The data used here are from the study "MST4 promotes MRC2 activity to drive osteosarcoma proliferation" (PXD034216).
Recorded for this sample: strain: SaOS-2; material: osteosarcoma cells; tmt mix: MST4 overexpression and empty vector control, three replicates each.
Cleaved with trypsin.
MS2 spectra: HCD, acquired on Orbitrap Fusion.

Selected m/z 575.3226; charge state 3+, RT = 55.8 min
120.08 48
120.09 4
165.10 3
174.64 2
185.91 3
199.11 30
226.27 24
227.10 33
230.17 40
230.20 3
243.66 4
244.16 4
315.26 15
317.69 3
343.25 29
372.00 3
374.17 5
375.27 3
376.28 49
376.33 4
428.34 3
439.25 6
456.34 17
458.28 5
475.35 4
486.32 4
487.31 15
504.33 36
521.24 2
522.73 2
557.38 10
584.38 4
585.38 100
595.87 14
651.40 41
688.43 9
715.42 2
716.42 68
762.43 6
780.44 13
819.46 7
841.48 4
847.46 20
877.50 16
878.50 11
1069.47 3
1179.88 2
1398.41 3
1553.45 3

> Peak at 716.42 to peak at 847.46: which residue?
Gap of 131.04 observed, consistent with residue mass 131.04 for methionine (M).

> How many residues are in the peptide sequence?
A total of 10 residues.

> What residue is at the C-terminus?
Lysine (K)

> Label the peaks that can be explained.
120.08 → Imm-F
199.11 → PE-CO internal
227.10 → PE internal
230.17 → tag ion
244.16 → y2-NH3^2+
315.26 → a1
317.69 → y3-NH3^2+
343.25 → b1
374.17 → IEM internal
376.28 → y1
428.34 → a2
439.25 → y5^2+
456.34 → b2
486.32 → y2-H2O
487.31 → y2-NH3
504.33 → y2
557.38 → a3
585.38 → b3
651.40 → y3
688.43 → a4
716.42 → b4
762.43 → y4-H2O
780.44 → y4
819.46 → a5
847.46 → b5
877.50 → y5

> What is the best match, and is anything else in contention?
1. (+229.16)-IIEMMPEFQK(+229.16): high, 99%